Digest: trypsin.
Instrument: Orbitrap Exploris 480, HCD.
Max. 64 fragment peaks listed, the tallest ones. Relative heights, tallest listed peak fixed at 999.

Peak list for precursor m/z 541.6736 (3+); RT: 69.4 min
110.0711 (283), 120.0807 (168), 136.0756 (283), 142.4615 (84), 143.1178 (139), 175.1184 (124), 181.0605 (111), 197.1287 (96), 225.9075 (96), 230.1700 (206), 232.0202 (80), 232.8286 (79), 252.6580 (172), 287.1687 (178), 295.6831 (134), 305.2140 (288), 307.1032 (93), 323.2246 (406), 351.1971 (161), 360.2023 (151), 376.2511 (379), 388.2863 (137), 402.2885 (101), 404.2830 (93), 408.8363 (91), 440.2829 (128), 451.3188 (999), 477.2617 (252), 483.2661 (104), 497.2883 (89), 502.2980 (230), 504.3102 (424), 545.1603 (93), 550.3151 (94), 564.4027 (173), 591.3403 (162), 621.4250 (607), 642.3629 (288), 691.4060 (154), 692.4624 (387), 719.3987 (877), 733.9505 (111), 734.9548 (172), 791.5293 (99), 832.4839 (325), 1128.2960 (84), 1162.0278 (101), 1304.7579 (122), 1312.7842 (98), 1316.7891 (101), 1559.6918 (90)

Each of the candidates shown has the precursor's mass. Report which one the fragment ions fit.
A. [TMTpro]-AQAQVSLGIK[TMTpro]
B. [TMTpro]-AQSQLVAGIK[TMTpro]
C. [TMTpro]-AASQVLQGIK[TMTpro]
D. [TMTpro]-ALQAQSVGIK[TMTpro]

Result: B, [TMTpro]-AQSQLVAGIK[TMTpro]. The number of matched b and y ions is 5 for A, 10 for B, 4 for C and 4 for D.

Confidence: very high
Fragment annotation:
m/z 451.3188: y1
m/z 564.4027: y2
m/z 621.4250: y3
m/z 692.4624: y4
m/z 791.5293: y5
m/z 376.2511: b1
m/z 504.3102: b2
m/z 591.3403: b3
m/z 719.3987: b4
m/z 832.4839: b5
m/z 691.4060: a4
m/z 305.2140: intact tag